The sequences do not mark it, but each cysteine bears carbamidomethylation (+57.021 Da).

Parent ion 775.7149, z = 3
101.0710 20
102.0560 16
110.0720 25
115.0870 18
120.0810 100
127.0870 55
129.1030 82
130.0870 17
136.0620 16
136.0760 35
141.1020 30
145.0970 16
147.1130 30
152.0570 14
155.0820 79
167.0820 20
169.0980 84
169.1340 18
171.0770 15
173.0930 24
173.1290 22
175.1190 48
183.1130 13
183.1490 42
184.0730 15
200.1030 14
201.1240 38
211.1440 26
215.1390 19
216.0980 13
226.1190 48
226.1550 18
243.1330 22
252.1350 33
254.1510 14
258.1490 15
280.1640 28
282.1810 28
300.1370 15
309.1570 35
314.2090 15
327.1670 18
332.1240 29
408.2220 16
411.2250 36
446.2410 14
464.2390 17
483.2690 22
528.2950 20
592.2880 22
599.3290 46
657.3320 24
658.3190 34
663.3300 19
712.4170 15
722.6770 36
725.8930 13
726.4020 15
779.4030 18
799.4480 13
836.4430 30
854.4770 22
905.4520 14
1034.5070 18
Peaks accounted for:
- imm Q, 101.0710
- imm E, 102.0560
- imm H, 110.0720
- a2, 127.0870
- y1-H2O, 129.1030
- y1-NH3, 130.0870
- y1, 147.1130
- b2, 155.0820
- b3, 226.1190
- y2-NH3, 258.1490
- PAI internal, 282.1810
- MPA internal, 300.1370
- b4-H2O, 309.1570
- TVL internal, 314.2090
- b4, 327.1670
- b5-H2O, 408.2220
- PAIE internal, 411.2250
- y4, 483.2690
- y14-H3PO4++, 779.4030
- y7, 836.4430
- y9-H3PO4, 1034.5070
Ranking:
1. GPATVLMPAIEIES(+79.97)PQQHAQK | 90%
Precursor mass error: -0.3 ppm; Explained intensity: 36%; Bond coverage: 6 of 20; Protein's organism: Neurospora crassa; Observed mass: 2324.123 Da

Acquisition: Origin (species): Neurospora crassa. Experimental condition: strain: FGSC 2489; genotype: wild type; medium: Vogel's salts, pre-grown on 2% sucrose; treatment: cellobiose; dose: 0.5%; time: 2 minute; extract: IMAC phosphopeptide enrichment. Proteolysis: trypsin. Instrument for these spectra: Q Exactive.